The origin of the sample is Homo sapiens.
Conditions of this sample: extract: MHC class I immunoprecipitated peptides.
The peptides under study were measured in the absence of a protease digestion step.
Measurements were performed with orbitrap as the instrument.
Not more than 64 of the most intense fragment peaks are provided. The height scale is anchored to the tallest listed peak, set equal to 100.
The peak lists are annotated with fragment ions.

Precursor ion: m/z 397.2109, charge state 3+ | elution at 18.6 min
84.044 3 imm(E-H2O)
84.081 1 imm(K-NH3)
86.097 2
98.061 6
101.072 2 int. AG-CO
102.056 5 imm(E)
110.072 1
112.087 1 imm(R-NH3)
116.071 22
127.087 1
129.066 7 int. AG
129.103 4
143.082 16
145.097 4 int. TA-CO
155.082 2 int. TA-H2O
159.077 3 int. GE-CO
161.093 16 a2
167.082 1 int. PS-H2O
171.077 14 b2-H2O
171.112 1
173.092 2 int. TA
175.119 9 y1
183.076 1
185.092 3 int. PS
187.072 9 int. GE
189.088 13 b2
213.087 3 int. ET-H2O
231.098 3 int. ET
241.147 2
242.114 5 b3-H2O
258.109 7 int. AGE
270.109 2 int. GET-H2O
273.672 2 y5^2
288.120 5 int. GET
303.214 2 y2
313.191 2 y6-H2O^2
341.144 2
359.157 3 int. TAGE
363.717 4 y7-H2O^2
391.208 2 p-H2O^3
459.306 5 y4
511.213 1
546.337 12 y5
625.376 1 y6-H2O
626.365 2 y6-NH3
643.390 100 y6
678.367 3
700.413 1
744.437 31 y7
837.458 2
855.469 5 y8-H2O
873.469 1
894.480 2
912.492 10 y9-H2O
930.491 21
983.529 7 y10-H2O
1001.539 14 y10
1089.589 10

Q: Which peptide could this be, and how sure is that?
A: STAGETPSGVKR
Conf.: high

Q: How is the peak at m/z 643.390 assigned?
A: The peak at m/z 643.390 is the ion y6, which here means the last 6 residues (PSGVKR), charge 1+.

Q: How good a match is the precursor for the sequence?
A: Theoretical m/z 397.2106; mass error +0.8 ppm.